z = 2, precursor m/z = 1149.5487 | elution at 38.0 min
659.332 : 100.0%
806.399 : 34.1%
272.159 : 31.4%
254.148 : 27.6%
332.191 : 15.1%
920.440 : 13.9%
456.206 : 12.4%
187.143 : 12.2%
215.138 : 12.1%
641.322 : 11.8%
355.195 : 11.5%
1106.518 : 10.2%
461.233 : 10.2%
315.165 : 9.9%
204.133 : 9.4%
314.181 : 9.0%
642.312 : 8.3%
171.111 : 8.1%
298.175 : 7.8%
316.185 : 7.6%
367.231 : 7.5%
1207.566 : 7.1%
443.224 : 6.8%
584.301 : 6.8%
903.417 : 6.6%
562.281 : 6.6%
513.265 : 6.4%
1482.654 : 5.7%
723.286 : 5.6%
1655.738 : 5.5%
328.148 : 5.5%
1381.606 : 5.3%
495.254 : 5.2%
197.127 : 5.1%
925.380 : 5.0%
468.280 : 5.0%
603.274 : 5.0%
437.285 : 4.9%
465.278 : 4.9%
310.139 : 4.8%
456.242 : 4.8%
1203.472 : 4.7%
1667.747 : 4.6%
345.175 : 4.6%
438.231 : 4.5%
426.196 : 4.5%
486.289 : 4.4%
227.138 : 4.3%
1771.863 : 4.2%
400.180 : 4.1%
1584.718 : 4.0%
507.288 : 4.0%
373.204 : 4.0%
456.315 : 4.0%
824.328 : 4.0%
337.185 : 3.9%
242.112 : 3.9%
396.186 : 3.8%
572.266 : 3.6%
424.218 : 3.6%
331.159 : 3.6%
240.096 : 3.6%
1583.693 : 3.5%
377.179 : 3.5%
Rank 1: GITITSAATTC[Propionamide]TWNFPTEQGK
Assignment confidence: 90%
Also possible: none
Molecular formula: C100H156N26O34S
Calculated mass: 2297.0998 Da
Precursor mass error: -7.4 ppm
Bond coverage: 15 of 20
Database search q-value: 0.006
Source protein: Elongation factor G (fusA, A5FMY3)
Residues: 58-78
Organism: Flavobacterium johnsoniae
What each peak is: 204.133 -> y2, 332.191 -> y3, 461.233 -> y4, 562.281 -> y5, 659.332 -> y6, 806.399 -> y7, 920.440 -> y8, 1106.518 -> y9, 1207.566 -> y10, 1381.606 -> y11, 1482.654 -> y12, 1583.693 -> y13, 171.111 -> b2, 272.159 -> b3, 486.289 -> b5, 314.181 -> y3-H2O, 315.165 -> y3-NH3, 443.224 -> y4-H2O, 641.322 -> y6-H2O, 903.417 -> y8-NH3, 254.148 -> b3-H2O, 367.231 -> b4-H2O, 468.280 -> b5-H2O, 187.143 -> internal IT-CO, 197.127 -> internal IT-H2O, 215.138 -> internal IT, 298.175 -> internal TIT-H2O, 310.139 -> internal PTE-H2O, 316.185 -> internal TIT, 328.148 -> internal PTE, 331.159 -> internal TSAA, 345.175 -> internal AATT, 373.204 -> internal ITSA, 456.206 -> internal PTEQ

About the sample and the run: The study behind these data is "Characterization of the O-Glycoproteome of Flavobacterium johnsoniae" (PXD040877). Sample organism: Flavobacterium johnsoniae UW101. The sample: strain: UW101; material: soluble fraction; extract: SDS-PAGE gel bands, trypsin digest. Peptides were generated by digestion with trypsin. Acquired on Orbitrap Fusion Lumos.